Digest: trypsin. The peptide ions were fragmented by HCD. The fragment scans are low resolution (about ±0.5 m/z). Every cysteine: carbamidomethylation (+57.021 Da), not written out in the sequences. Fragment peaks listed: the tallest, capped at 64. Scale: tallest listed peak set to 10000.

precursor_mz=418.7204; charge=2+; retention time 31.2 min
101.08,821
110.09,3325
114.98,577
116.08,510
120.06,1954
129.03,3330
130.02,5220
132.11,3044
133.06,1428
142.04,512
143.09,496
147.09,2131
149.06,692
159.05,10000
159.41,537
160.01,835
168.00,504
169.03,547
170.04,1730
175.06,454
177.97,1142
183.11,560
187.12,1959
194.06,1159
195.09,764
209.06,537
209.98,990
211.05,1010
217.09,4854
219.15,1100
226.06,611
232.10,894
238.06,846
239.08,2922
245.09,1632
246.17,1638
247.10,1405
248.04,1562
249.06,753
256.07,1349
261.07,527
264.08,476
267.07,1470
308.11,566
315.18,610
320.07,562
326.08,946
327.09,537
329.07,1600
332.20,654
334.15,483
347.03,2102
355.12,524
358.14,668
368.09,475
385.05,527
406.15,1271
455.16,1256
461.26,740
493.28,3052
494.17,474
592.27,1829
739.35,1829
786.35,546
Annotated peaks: y1 147.09 | y2 246.17 | y3 406.15 | y4 493.28 | y5 592.27 | y6 739.35 | b2 245.09 | y1-H2O 129.03 | y1-NH3 130.02 | b3-H2O 326.08 | a2 217.09 | imm(F) 120.06 | y4+i 494.17
Possible peptides:
  PFVSCVK | 99%
Mods: only the fixed ones; Chemical formula: C38H61N9O10S; Calculated mass: 835.4262 Da; Matched intensity: 33%; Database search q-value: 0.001; Precursor neutral mass: 835.426 Da; Cleavage: one end was not made by the enzyme; Residues the ladder does not order: none